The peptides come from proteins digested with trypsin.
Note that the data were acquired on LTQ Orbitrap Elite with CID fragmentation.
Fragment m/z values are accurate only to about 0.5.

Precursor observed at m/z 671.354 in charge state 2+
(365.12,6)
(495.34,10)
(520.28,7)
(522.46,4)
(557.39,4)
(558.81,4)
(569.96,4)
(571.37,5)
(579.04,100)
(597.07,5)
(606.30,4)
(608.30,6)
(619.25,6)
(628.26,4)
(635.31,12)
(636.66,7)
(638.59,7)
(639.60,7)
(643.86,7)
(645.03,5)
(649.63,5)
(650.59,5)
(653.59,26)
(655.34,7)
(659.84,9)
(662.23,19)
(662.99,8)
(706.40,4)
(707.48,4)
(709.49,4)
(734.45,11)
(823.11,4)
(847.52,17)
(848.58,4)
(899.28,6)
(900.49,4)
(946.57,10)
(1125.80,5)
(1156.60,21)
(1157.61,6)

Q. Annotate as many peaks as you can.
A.
ion	m/z
y_5	520.28
y_6	635.31
y_7	734.45
y_8	847.52
y_9	946.57
y_11	1156.60
y_11²⁺	579.04
b_5	495.34
b_6	608.30
precursor-H2O²⁺	662.23
y_8 isotope	848.58
y_11 isotope	1157.61

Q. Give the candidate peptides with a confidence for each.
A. {"NAPIVLVDGNSDK": "very strong"}

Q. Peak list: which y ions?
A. y5, y6, y7, y8, y9 and y11.